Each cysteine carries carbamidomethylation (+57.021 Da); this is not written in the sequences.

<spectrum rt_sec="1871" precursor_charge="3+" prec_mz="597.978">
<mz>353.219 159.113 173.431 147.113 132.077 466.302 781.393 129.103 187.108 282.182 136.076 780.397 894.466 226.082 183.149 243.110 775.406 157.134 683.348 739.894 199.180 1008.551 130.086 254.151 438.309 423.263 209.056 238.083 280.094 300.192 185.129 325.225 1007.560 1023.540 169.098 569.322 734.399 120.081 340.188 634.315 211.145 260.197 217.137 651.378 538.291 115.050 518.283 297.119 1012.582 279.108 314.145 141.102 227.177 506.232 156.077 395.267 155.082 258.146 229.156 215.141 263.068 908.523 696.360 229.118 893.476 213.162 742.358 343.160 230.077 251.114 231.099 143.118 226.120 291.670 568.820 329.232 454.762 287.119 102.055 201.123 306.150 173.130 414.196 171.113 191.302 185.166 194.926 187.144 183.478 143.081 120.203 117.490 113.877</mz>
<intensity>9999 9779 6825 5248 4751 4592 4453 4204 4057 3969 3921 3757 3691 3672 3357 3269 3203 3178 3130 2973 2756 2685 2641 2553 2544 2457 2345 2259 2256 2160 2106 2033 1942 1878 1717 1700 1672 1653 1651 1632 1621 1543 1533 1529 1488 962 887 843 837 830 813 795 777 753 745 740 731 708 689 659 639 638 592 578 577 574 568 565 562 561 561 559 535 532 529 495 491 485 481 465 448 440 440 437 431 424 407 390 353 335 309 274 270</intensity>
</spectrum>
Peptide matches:
1. NQAINDLDKELDYLK 99%
Mods: none | Formula: C78H126N20O28 | Intensity explained: 26% | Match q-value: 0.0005 | Protein: DNA-directed RNA polymerases II, IV and V subunit 11 (NRPB11, Q38859) | Protein's organism: Arabidopsis thaliana | Precursor neutral mass: 1790.912 Da | Peptide ends: one end was not made by the enzyme
Fragment ions: {"y(1)": 147.113, "y(2)": 260.197, "y(3)": 423.263, "y(4)": 538.291, "y(5)": 651.378, "y(7)": 908.523, "y(7)²⁺": 454.762, "y(8)": 1023.540, "y(9)²⁺": 568.820, "y(11)²⁺": 683.348, "y(12)²⁺": 739.894, "y(13)²⁺": 775.406, "b(2)": 243.110, "b(3)": 314.145, "y(1)-H2O": 129.103, "y(1)-NH3": 130.086, "b(2)-NH3": 226.082, "b(3)-NH3": 297.119, "immonium E": 102.055, "immonium Y": 136.076}

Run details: This one is from Arabidopsis thaliana. Sample conditions: strain: T87 cell line; material: cultured cells; genotype: stably expressing 3xFLAG-10xHis-NRPE1 and GFP; extract: anti-FLAG affinity purified Pol V complex; medium: JPL3 medium. Proteins were digested with trypsin. Note that the data were acquired on Q Exactive with HCD fragmentation.